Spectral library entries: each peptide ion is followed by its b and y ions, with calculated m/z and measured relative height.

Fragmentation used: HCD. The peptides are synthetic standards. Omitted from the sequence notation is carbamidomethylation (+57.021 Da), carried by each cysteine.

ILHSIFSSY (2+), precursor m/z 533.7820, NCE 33
182.081 100 y1
269.113 50 y2
364.234 23 b3
451.266 31 b4
564.350 25 b5
711.419 21 b6
798.451 11 b7
885.483 9 b8

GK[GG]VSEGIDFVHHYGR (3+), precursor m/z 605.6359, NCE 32
175.119 21 y1
232.140 13 y2
266.635 5 y4++
300.167 35 b2
335.164 22 y5++
395.204 34 y3
399.235 20 b3
458.233 15 y7++
486.267 7 b4
515.746 17 y8++
532.263 65 y4
572.288 6 y9++
600.799 40 y10++
665.320 17 y11++
669.322 86 y5
708.836 100 y12++
758.371 87 y13++
768.390 23 y6
915.458 27 y7
1030.485 49 y8
1200.591 19 y10

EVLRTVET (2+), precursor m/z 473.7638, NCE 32
120.066 100 y1
229.118 17 b2
249.108 7 y2
300.179 1 b5++
498.303 7 b4
599.351 28 b5
605.325 17 y5
698.420 24 b6
718.409 62 y6
817.478 4 y7
827.462 31 b7

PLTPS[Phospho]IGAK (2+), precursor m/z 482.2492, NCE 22
147.113 12 y1
211.144 100 b2
218.150 6 y2
275.171 8 y3
312.192 73 b3
377.181 4 y7++
388.255 11 y4
555.254 8 y5
652.307 50 y6
753.354 97 y7
866.438 20 y8

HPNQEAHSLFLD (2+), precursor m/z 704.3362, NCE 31
235.119 37 b2
247.129 13 y2
349.162 1 b3
394.197 8 y3
407.683 33 b7++
451.199 100 b8++
507.281 3 y4
507.741 69 b9++
581.275 72 b10++
606.263 3 b5
635.807 8 y11++
637.817 14 b11++
677.300 14 b6
731.372 4 y6
802.409 1 y7
814.359 9 b7
901.391 5 b8
931.452 1 y8
1014.475 5 b9
1059.510 1 y9
1161.544 2 b10
1173.553 5 y10
1270.606 8 y11

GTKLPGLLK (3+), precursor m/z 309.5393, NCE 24
130.602 2 y2++
147.113 52 y1
159.076 9 b2
187.144 6 y3++
249.158 5 b5++
260.197 69 y2
264.181 53 y5++
277.668 2 b6++
287.171 20 b3
320.723 3 y6++
373.281 25 y3
384.771 29 y7++
390.753 1 b8++
400.255 95 b4
430.302 100 y4
435.295 7 y8++
497.308 5 b5
527.355 72 y5
554.330 26 b6
640.439 19 y6
667.414 2 b7

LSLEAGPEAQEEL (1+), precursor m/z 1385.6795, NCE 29
132.102 1 y1
201.123 4 b2
261.145 2 y2
314.207 1 b3
390.187 4 y3
443.250 8 b4
514.287 11 b5
518.246 18 y4
571.309 13 b6
589.283 10 y5
718.325 1 y6
797.404 35 b8
815.378 100 y7
868.441 34 b9
872.400 78 y8
943.437 33 y9
996.500 25 b10
1072.479 10 y10
1125.542 20 b11
1185.563 8 y11
1254.585 15 b12
1272.595 2 y12

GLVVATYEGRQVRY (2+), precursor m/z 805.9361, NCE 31
171.113 26 b2
182.081 5 y1
270.181 100 b3
338.182 12 y2
369.250 21 b4
437.251 9 y3
440.287 12 b5
454.241 5 y7++
535.773 2 y8++
541.334 5 b6
565.309 12 y4
586.296 7 y9++
621.815 9 y10++
671.349 14 y11++
704.398 5 b7
715.399 63 b13++
720.883 9 y12++
777.425 2 y13++
778.432 19 y6
833.440 2 b8
890.462 23 b9
907.474 5 y7
1046.563 5 b10
1171.585 7 y9
1174.621 5 b11
1242.623 12 y10
1273.690 5 b12
1341.691 5 y11

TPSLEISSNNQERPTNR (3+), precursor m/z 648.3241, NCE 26
175.119 4 y1
199.108 20 b2
286.140 7 b3
322.185 1 y5++
399.224 7 b4
487.262 3 y4
507.757 1 y8++
528.266 12 b5
564.779 5 y9++
608.295 14 y10++
641.350 6 b6
643.363 4 y5
651.811 78 y11++
708.353 78 y12++
772.874 100 y13++
829.416 37 y14++
872.932 89 y15++
921.459 7 y16++